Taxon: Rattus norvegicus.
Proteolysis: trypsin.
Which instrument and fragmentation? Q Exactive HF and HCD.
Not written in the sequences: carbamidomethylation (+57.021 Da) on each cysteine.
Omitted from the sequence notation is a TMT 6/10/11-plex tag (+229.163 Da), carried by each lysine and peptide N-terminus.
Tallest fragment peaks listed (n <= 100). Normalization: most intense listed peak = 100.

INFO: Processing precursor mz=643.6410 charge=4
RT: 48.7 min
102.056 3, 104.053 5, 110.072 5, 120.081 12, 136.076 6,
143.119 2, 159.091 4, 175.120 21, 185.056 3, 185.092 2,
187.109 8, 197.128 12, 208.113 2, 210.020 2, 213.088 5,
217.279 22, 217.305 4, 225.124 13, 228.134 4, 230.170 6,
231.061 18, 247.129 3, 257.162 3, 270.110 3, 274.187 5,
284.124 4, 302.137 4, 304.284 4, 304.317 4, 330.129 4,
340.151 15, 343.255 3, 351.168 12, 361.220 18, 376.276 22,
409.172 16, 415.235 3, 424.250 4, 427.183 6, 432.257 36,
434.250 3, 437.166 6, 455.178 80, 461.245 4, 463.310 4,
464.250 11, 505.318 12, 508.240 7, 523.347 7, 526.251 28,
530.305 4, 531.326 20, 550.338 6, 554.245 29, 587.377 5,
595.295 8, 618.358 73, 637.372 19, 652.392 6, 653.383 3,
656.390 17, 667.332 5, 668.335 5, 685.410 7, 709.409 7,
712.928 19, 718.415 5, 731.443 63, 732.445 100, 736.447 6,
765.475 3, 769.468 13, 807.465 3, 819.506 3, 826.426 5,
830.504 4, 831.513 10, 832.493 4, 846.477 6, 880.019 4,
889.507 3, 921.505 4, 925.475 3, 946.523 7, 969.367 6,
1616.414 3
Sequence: KPAGPSVSELIVQAVSSSK
Assignment confidence: probable, 90%
Not ruled out: none close
Modified residues: only the fixed ones
Theoretical neutral mass: 2570.5252 Da
Intensity explained: 12%
Bond coverage: 9 of 18
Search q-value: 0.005
Taxon: Rattus norvegicus
Precursor neutral mass: 2570.535 Da
Peaks accounted for: 102.056: imm(E), 230.170: tag ion, 376.276: y1, 463.310: y2, 550.338: y3, 637.372: y4, 656.390: b9++, 712.928: b10++, 736.447: y5, 769.468: b11++, 807.465: y6